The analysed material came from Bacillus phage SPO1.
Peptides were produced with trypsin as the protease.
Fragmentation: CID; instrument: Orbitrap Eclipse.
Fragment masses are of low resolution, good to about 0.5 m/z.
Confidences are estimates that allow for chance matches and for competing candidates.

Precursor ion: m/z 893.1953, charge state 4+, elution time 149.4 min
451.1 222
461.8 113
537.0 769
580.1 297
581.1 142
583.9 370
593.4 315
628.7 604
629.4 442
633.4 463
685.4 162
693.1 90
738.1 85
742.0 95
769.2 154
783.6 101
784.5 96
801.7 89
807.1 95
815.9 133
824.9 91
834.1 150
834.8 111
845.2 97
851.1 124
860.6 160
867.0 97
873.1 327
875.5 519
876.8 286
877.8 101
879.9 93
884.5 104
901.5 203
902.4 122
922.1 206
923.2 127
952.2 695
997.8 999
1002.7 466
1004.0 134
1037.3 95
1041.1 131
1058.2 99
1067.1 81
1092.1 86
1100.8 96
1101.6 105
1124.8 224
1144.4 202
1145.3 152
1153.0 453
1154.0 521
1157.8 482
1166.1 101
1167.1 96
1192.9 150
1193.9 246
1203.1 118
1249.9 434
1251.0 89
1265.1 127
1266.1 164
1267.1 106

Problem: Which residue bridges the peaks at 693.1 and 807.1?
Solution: The residue matching the gap of 114.0 is asparagine (N), residue mass 114.0.

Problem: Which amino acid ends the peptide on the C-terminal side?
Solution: Residue: lysine (K).

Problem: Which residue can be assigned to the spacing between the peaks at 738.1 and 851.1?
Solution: Delta = 113.0; match: leucine or isoleucine (L/I) (residue mass 113.1).

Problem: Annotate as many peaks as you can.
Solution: 451.1 (y1 +K[TMTpro]), 580.1 (y2 +E), 693.1 (y3 +I), 807.1 (y4 +N), 593.4 (y7^2 +IHQ), 628.7 (y8^2 +A), 685.4 (y9^2 +L), 873.1 (y12^2 +DM[Oxidation]L), 901.5 (y13^2 +G), 952.2 (y14^2 +T), 1002.7 (y15^2 +T), 1067.1 (y16^2 +E), 1124.8 (y17^2 +D), 1153.0 (y18^2 +G), 845.2 (y20^3 +EV), 738.1 (b4), 851.1 (b5 +L), 922.1 (b6 +A), 1037.3 (b7 +D), 1100.8 (b18^2), 1157.8 (b19^2 +L), 1192.9 (b20^2 +A), 1249.9 (b21^2 +I), 834.1 (b13^2 or b5-17), 581.1 (y2 isotope), 923.2 (b6 isotope)

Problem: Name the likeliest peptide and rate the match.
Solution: [TMTpro]-NGM[Oxidation]DLADEVGDETTGDM[Oxidation]LLAIHQNIEK[TMTpro], 0.99

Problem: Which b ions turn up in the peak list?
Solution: b4, b5, b6, b7, b18, b19, b20 and b21.

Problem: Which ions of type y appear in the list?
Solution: y1, y2, y3, y4, y7, y8, y9, y12, y13, y14, y15, y16, y17, y18 and y20.

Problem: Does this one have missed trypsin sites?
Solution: None were missed.